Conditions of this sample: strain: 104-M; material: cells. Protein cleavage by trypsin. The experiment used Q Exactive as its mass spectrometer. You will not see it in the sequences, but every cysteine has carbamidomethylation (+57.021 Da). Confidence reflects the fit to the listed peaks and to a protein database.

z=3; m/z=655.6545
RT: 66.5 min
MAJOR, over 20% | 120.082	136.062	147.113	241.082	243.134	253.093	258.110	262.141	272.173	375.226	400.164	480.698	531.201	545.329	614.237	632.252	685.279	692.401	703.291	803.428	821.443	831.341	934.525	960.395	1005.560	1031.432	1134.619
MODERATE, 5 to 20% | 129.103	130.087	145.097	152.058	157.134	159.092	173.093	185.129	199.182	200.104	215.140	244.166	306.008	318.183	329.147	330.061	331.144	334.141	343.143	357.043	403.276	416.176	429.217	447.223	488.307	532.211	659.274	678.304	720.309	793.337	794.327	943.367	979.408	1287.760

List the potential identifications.
DHFMTAQEALEFGLIDK
Probability correct: 0.98
Other contenders: none

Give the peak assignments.
120.082: Imm-F
129.103: y1-H2O+
130.087: y1-NH3+
145.097: TA-CO internal
147.113: y1+
157.134: AL-CO internal
173.093: TA internal
185.129: AL internal
200.104: AQ internal
215.140: LE-CO internal
243.134: LE internal
253.093: b2+
258.110: QE internal
262.141: y2+
318.183: FGL internal
329.147: AQE internal
334.141: EFG internal
343.143: b6-H2O++
375.226: y3+
400.164: b3+
416.176: b7++
447.223: LEFG internal
480.698: b8++
488.307: y4+
531.201: b4+
545.329: y5+
614.237: b5-H2O+
632.252: b5+
685.279: b6-H2O+
692.401: y6+
703.291: b6+
803.428: y7-H2O+
821.443: y7+
831.341: b7+
934.525: y8+
943.367: b8-NH3+
960.395: b8+
1005.560: y9+
1031.432: b9+
1134.619: y10+

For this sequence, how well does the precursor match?
Calc. m/z 655.6523, error +3.4 ppm.